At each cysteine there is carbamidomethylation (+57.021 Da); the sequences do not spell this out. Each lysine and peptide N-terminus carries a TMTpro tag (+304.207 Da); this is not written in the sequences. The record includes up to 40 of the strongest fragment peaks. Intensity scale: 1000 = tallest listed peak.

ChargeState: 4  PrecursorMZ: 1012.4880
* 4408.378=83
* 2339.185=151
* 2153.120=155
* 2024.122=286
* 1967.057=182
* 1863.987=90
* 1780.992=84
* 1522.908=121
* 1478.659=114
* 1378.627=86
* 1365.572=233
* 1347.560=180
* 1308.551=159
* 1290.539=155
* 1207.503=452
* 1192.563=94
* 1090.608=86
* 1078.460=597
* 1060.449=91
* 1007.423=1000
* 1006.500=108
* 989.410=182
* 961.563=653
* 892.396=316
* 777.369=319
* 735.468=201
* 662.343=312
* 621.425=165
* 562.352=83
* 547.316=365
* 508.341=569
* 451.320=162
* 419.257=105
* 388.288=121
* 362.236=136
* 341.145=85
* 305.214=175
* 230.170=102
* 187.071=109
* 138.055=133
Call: GGQDDDDAETGLTEGEGEGEEEKEPENLGK, probability 99%
Intensity explained: 87% | Bonds covered: 23 of 29 | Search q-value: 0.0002 | Residues whose order the peaks leave open: T13-E14, G15-E16, G17-E18, G19-E20, P25-E26
Annotation: DA internal 187.071, tag ion 305.214, PEN internal 341.145, b1+ 362.236, b2+ 419.257, y1+ 451.320, y2+ 508.341, b3+ 547.316, EK internal 562.352, y3+ 621.425, b4+ 662.343, y4+ 735.468, b5+ 777.369, b6+ 892.396, y6+ 961.563, b7-H2O+ 989.410, b7+ 1007.423, b8-H2O+ 1060.449, b8+ 1078.460, y7+ 1090.608, b9+ 1207.503, b10-H2O+ 1290.539, b10+ 1308.551, b11-H2O+ 1347.560, b11+ 1365.572, b12+ 1478.659, y8+ 1522.908, y10+ 1780.992, y12+ 1967.057, y14+ 2153.120, y16+ 2339.185

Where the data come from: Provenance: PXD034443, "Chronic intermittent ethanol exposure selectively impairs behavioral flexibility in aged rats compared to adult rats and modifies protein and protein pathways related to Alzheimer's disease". This one is from Rattus norvegicus. Conditions of this sample: material: hippocampus; time: aged (70 weeks old at start); tmt mix: ethanol gavage and water gavage rats; fraction: 24. The sample was digested using trypsin. MS used: Q Exactive HF.